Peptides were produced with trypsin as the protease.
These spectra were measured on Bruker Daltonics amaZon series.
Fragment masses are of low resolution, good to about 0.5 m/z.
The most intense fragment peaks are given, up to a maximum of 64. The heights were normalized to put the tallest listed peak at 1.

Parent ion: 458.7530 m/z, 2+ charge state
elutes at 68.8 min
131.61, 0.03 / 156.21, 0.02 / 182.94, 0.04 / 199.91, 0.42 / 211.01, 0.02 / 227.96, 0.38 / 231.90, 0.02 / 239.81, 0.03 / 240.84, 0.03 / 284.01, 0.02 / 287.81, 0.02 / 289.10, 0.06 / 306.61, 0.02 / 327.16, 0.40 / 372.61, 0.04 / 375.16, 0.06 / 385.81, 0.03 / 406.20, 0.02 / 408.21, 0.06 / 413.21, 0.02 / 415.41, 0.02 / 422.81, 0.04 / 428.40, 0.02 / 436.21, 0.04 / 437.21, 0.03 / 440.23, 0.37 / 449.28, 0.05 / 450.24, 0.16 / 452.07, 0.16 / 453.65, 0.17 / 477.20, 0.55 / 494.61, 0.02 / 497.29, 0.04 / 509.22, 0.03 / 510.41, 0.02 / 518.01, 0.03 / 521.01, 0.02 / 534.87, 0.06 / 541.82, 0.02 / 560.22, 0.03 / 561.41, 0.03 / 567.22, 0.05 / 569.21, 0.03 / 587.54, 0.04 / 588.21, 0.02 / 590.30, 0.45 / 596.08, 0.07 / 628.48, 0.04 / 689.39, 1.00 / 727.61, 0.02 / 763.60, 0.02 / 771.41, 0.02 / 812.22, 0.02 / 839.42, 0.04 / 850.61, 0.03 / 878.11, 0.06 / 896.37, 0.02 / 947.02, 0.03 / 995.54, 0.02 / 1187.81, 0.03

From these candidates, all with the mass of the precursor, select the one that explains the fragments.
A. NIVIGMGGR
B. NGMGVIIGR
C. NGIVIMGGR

Best fit: A
Match counts for b and y ions: 11 for A, 1 for B and 5 for C.

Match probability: 0.99
Ions assigned:
289.10 → y3
477.20 → y5
590.30 → y6
689.39 → y7
227.96 → b2
327.16 → b3
440.23 → b4
497.29 → b5
211.01 → b2-NH3